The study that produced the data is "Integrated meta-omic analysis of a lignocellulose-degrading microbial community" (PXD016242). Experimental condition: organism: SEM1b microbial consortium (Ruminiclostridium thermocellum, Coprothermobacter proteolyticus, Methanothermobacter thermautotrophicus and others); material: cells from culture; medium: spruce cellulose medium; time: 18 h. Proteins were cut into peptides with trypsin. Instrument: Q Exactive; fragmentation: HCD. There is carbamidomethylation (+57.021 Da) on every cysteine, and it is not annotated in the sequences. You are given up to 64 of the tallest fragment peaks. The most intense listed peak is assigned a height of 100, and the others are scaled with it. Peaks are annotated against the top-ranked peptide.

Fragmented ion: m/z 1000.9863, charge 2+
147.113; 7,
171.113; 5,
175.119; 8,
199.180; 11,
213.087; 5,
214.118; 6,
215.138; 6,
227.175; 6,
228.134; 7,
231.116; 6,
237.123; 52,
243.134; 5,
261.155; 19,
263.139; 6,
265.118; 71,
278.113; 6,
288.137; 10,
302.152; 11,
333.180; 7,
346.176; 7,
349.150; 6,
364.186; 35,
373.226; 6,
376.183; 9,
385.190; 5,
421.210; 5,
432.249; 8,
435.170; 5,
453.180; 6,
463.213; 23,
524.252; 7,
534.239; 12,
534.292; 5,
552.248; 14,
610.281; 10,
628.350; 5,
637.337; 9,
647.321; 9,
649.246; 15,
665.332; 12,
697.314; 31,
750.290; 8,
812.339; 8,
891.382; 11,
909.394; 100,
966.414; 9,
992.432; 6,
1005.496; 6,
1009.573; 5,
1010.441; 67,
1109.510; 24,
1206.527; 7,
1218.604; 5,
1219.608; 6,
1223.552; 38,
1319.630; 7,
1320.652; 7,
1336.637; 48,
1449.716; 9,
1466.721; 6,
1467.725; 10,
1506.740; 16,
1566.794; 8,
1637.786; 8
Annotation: 147.113: y1 | 171.113: internal GI | 199.180: internal IL-CO | 213.087: internal PD | 214.118: internal NV | 227.175: internal IL | 228.134: internal LN | 231.116: internal VM | 237.123: a2 | 261.155: y3 | 263.139: internal YV | 265.118: b2 | 288.137: internal VMG | 302.152: internal MGI | 346.176: b3-H2O | 364.186: b3 | 376.183: y4 | 463.213: y5 | 524.252: a5 | 534.239: b5-H2O | 552.248: b5 | 610.281: y6 | 637.337: a6 | 647.321: b6-H2O | 649.246: internal PDSFSD | 665.332: b6 | 697.314: y7 | 812.339: y8 | 891.382: y9-H2O | 909.394: y9 | 992.432: y10-H2O | 1010.441: y10 | 1109.510: y11 | 1206.527: y12-NH3 | 1223.552: y12 | 1336.637: y13 | 1449.716: y14 | 1506.740: y15 | 1637.786: y16
Matches: {"TYVMGILNVTPDSFSDGGK": 0.99}
Modified residues: none | Molecular formula: C88H137N21O30S | Calculated monoisotopic mass: 1999.9561 Da | Precursor error: +1.0 ppm | Share of listed intensity explained: 83% | Bond coverage: 16 of 18 | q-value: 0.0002 | Protein match: Dihydropteroate synthase (Cthe_2581, A3DIK2) | Location: 139-157 | Observed mass: 1999.958 Da | Residues whose order the peaks leave open: T1-Y2